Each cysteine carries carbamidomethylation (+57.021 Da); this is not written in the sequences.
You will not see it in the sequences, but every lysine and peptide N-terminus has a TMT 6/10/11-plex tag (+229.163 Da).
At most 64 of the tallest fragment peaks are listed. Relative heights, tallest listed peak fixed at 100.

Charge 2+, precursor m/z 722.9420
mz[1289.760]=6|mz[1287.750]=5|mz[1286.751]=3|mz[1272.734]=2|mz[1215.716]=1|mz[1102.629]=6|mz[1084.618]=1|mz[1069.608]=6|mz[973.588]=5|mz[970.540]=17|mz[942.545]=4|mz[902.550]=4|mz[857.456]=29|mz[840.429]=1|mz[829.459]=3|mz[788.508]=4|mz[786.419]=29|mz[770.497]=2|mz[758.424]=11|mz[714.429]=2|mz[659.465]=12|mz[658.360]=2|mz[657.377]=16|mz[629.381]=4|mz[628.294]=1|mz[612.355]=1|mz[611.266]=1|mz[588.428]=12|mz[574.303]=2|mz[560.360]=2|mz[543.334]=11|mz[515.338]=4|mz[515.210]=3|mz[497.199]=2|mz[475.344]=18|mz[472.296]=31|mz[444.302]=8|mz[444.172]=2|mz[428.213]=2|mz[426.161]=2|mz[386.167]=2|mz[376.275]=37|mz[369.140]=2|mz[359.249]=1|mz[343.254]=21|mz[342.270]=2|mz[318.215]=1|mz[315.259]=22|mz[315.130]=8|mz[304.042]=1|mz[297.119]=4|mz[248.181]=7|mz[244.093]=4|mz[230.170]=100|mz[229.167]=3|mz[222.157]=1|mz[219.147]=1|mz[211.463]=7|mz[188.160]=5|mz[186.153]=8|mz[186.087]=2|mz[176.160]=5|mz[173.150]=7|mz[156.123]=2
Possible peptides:
- IEANEALVK (confident)
Chemical formula: C59[13C]8H115N13[15N]2O19
Mass error: -0.6 ppm
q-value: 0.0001
Source protein: ATP synthase F(1) complex subunit delta, mitochondrial (Atp5f1d, Q9D3D9)
Position in protein: 157-165
Order not shown by the fragments: none
Annotated peaks:
int. AN 186.09
whole tag 230.17
int. NE 244.09
int. EAN-H2O 297.12
int. EAN 315.13
a1 315.26
b1 343.25
y1-NH3 359.25
y1 376.28
int. ANEA 386.17
int. NEAL 428.21
int. EANE 444.17
a2 444.30
b2 472.30
y2 475.34
a3 515.34
b3 543.33
y3 588.43
a4 629.38
b4 657.38
y4 659.47
precursor-NH3++ 714.43
a5 758.42
y5-H2O 770.50
b5 786.42
y5 788.51
a6 829.46
b6-NH3 840.43
b6 857.46
y6 902.55
a7 942.55
b7 970.54
y7 973.59
b8 1069.61
y8-H2O 1084.62
y8 1102.63

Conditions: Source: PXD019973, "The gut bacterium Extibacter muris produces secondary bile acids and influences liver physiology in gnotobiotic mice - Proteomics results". The sample originates from Mus musculus. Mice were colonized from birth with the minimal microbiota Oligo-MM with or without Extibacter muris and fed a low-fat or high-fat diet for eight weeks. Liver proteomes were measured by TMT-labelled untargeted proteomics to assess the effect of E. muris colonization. Sample details: material: liver. The digesting enzyme was trypsin. Acquisition was done on Q Exactive HF.